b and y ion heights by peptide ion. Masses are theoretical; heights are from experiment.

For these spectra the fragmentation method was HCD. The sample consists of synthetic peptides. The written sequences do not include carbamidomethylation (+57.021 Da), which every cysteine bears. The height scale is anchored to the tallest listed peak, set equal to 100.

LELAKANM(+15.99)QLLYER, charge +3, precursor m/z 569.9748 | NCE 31
(175.119 | 24) "y1";
(243.134 | 100) "b2";
(290.658 | 1) "y4++";
(304.162 | 12) "y2";
(356.218 | 8) "b3";
(427.255 | 2) "b4";
(444.236 | 3) "b8++";
(467.225 | 46) "y3";
(508.266 | 6) "b9++";
(577.287 | 1) "y9++";
(580.309 | 75) "y4";
(641.335 | 37) "y10++";
(676.853 | 46) "y11++";
(693.393 | 34) "y5";
(733.395 | 100) "y12++";
(740.430 | 4) "b7";
(797.917 | 34) "y13++";
(821.452 | 18) "y6";
(887.466 | 6) "b8";
(968.487 | 5) "y7";
(1015.524 | 6) "b9";
(1082.530 | 13) "y8";
(1153.567 | 18) "y9";
(1281.662 | 2) "y10"

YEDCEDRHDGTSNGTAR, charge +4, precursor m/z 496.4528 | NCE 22
(174.106 | 5) "y3++";
(175.119 | 4) "y1";
(202.616 | 8) "y4++";
(246.156 | 36) "y2";
(259.638 | 11) "y5++";
(293.113 | 33) "b2";
(303.154 | 8) "y6++";
(347.204 | 28) "y3";
(353.678 | 2) "y7++";
(391.190 | 1) "y11+++";
(404.225 | 82) "y4";
(407.481 | 4) "b9+++";
(408.140 | 6) "b3";
(426.488 | 9) "b10+++";
(429.533 | 4) "y12+++";
(460.170 | 28) "b11+++";
(489.181 | 22) "b12+++";
(518.268 | 36) "y5";
(525.890 | 9) "y14+++";
(527.195 | 34) "b13+++";
(546.202 | 15) "b14+++";
(553.204 | 11) "b8++";
(564.233 | 100) "y15+++";
(579.885 | 1) "b15+++";
(605.300 | 15) "y6";
(607.247 | 72) "y16+++";
(610.717 | 4) "b9++";
(639.228 | 8) "b10++";
(689.752 | 24) "b11++";
(697.213 | 2) "b5";
(706.348 | 1) "y7";
(708.317 | 1) "y13++";
(733.268 | 39) "b12++";
(763.369 | 2) "y8";
(790.289 | 14) "b13++";
(812.240 | 1) "b6";
(818.800 | 11) "b14++"

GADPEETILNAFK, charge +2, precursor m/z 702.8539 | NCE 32
(129.066 | 25) "b2";
(147.113 | 11) "y1";
(244.093 | 19) "b3";
(294.181 | 16) "y2";
(341.146 | 4) "b4";
(365.218 | 12) "y3";
(470.188 | 4) "b5";
(479.261 | 25) "y4";
(532.785 | 1) "y9++";
(581.311 | 100) "y10++";
(592.345 | 34) "y5";
(599.231 | 5) "b6";
(638.825 | 4) "y11++";
(700.278 | 2) "b7";
(705.429 | 21) "y6";
(806.477 | 39) "y7";
(813.362 | 1) "b8";
(926.447 | 1) "b9";
(935.520 | 45) "y8";
(1064.562 | 27) "y9";
(1111.527 | 1) "b11";
(1161.615 | 24) "y10";
(1276.642 | 2) "y11"

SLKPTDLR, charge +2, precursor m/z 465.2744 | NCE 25
(175.119 | 2) "y1";
(201.123 | 6) "b2";
(288.203 | 60) "y2";
(301.169 | 1) "y5++";
(329.218 | 4) "b3";
(365.216 | 37) "y6++";
(403.230 | 1) "y3";
(421.758 | 2) "y7++";
(426.271 | 1) "b4";
(504.278 | 2) "y4";
(601.330 | 100) "y5";
(642.346 | 31) "b6";
(729.425 | 14) "y6";
(755.430 | 1) "b7"

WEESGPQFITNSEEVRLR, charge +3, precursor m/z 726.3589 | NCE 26
(175.119 | 8) "y1";
(316.129 | 24) "b2";
(445.172 | 7) "b3";
(552.294 | 7) "y9++";
(608.836 | 3) "y10++";
(682.370 | 7) "y11++";
(794.926 | 32) "y13++";
(823.436 | 35) "y14++";
(866.952 | 53) "y15++";
(931.474 | 100) "y16++";
(995.995 | 31) "y17++"

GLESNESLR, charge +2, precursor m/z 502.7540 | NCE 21
(171.113 | 63) "b2";
(175.119 | 9) "y1";
(288.203 | 9) "y2";
(300.155 | 24) "b3";
(309.664 | 1) "y5++";
(353.180 | 1) "y6++";
(375.235 | 30) "y3";
(387.187 | 8) "b4";
(417.701 | 42) "y7++";
(474.243 | 8) "y8++";
(501.230 | 3) "b5";
(504.278 | 22) "y4";
(618.321 | 27) "y5";
(630.273 | 4) "b6";
(705.353 | 99) "y6";
(717.305 | 1) "b7";
(830.389 | 1) "b8";
(834.395 | 100) "y7"

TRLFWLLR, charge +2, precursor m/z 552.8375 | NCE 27
(175.119 | 100) "y1";
(258.156 | 21) "b2";
(288.203 | 7) "y2";
(371.240 | 6) "b3";
(401.287 | 10) "y3";
(409.240 | 5) "b6++";
(465.782 | 6) "b7++";
(502.314 | 14) "y7++";
(518.309 | 7) "b4";
(587.366 | 21) "y4";
(704.388 | 17) "b5";
(734.435 | 25) "y5";
(817.472 | 44) "b6";
(847.519 | 75) "y6";
(930.556 | 84) "b7"

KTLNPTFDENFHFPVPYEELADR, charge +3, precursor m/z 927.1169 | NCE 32
(175.119 | 28) "y1";
(181.095 | 2) "y3++";
(230.150 | 7) "b2";
(290.146 | 2) "y2";
(343.234 | 8) "b3";
(361.183 | 3) "y3";
(457.277 | 7) "b4";
(474.267 | 7) "y4";
(496.738 | 11) "y8++";
(523.761 | 2) "b9++";
(554.330 | 1) "b5";
(580.783 | 4) "b10++";
(594.798 | 1) "y10++";
(603.310 | 8) "y5";
(654.317 | 5) "b11++";
(655.377 | 2) "b6";
(668.333 | 4) "y11++";
(722.846 | 37) "b12++";
(732.352 | 4) "y6";
(736.862 | 3) "y12++";
(796.381 | 16) "b13++";
(802.446 | 2) "b7";
(844.907 | 2) "b14++";
(867.418 | 2) "y14++";
(894.441 | 6) "b15++";
(895.416 | 5) "y7";
(917.473 | 5) "b8";
(931.939 | 3) "y15++";
(992.468 | 51) "y8";
(1046.515 | 4) "b9";
(1062.987 | 2) "y17++";
(1091.537 | 6) "y9";
(1113.510 | 2) "y18++";
(1153.542 | 4) "b19++";
(1160.558 | 11) "b10";
(1162.037 | 17) "y19++";
(1188.589 | 100) "y10";
(1219.058 | 5) "y20++";
(1275.600 | 3) "y21++";
(1307.627 | 21) "b11";
(1326.124 | 1) "y22++";
(1335.658 | 18) "y11";
(1472.717 | 2) "y12"

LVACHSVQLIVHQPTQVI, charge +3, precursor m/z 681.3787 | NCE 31
(132.102 | 66) "y1";
(213.160 | 29) "b2";
(231.170 | 52) "y2";
(284.197 | 5) "b3";
(291.147 | 2) "b5++";
(359.229 | 2) "y3";
(444.228 | 4) "b4";
(448.226 | 15) "b8++";
(504.768 | 14) "b9++";
(557.329 | 5) "y5";
(561.310 | 4) "b10++";
(581.286 | 15) "b5";
(668.318 | 13) "b6";
(679.374 | 24) "b12++";
(685.388 | 4) "y6";
(743.403 | 100) "b13++";
(767.387 | 17) "b7";
(822.447 | 3) "y7";
(842.454 | 42) "b15++";
(895.445 | 28) "b8";
(906.483 | 79) "b16++";
(921.515 | 4) "y8";
(956.017 | 15) "b17++";
(1008.530 | 33) "b9";
(1121.614 | 24) "b10";
(1147.683 | 2) "y10";
(1220.682 | 27) "b11";
(1357.741 | 11) "b12";
(1485.799 | 14) "b13"

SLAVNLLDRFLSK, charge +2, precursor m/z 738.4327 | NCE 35
(147.113 | 52) "y1";
(201.123 | 100) "b2";
(234.145 | 36) "y2";
(272.160 | 73) "b3";
(347.229 | 6) "y3";
(371.229 | 10) "b4";
(485.272 | 6) "b5";
(491.788 | 6) "b9++";
(553.322 | 12) "y9++";
(602.856 | 11) "y10++";
(638.375 | 21) "y11++";
(650.398 | 15) "y5";
(765.425 | 14) "y6";
(878.509 | 20) "y7";
(982.568 | 10) "b9";
(991.594 | 14) "y8";
(1105.636 | 34) "y9";
(1129.636 | 7) "b10";
(1204.705 | 11) "y10";
(1242.720 | 8) "b11";
(1275.742 | 8) "y11";
(1329.753 | 5) "b12"

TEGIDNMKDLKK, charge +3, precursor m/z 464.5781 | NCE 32
(147.113 | 100) "y1";
(231.098 | 39) "b2";
(275.208 | 17) "y2";
(288.119 | 7) "b3";
(388.292 | 27) "y3";
(438.752 | 6) "y7++";
(496.266 | 24) "y8++";
(503.319 | 29) "y4";
(552.808 | 6) "y9++";
(581.318 | 61) "y10++";
(631.414 | 8) "y5";
(645.840 | 14) "y11++";
(762.454 | 8) "y6";
(876.497 | 7) "y7";
(991.524 | 20) "y8"

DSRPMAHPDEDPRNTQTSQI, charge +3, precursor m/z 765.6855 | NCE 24
(398.182 | 15) "b7++";
(504.222 | 18) "b9++";
(568.743 | 11) "b10++";
(626.257 | 100) "b11++";
(750.850 | 37) "y13++";
(795.357 | 33) "b7";
(924.408 | 12) "b16++";
(974.932 | 16) "b17++";
(1018.448 | 26) "b18++";
(1044.543 | 42) "y9";
(1082.477 | 16) "b19++"

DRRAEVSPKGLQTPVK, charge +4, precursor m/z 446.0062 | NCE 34
(147.113 | 79) "y1";
(172.121 | 2) "y3++";
(214.622 | 5) "b3++";
(243.133 | 1) "b6+++";
(246.181 | 11) "y2";
(250.140 | 1) "b4++";
(272.135 | 1) "b2";
(272.144 | 1) "b7+++";
(286.674 | 1) "y5++";
(314.662 | 19) "b5++";
(343.234 | 44) "y3";
(347.193 | 5) "b9+++";
(364.196 | 16) "b6++";
(366.200 | 15) "b10+++";
(403.895 | 16) "b11+++";
(407.712 | 100) "b7++";
(428.250 | 8) "y12+++";
(444.282 | 20) "y4";
(446.581 | 13) "b12+++";
(456.238 | 6) "b8++";
(480.264 | 18) "b13+++";
(484.300 | 4) "y9++";
(499.274 | 1) "b4";
(503.963 | 4) "y14+++";
(512.615 | 20) "b14+++";
(520.286 | 33) "b9++";
(527.816 | 3) "y10++";
(545.637 | 7) "b15+++";
(548.797 | 15) "b10++";
(572.340 | 12) "y5";
(605.339 | 10) "b11++";
(641.872 | 3) "y12++";
(669.368 | 9) "b12++";
(685.424 | 3) "y6";
(719.892 | 7) "b13++";
(742.446 | 14) "y7";
(870.541 | 1) "y8"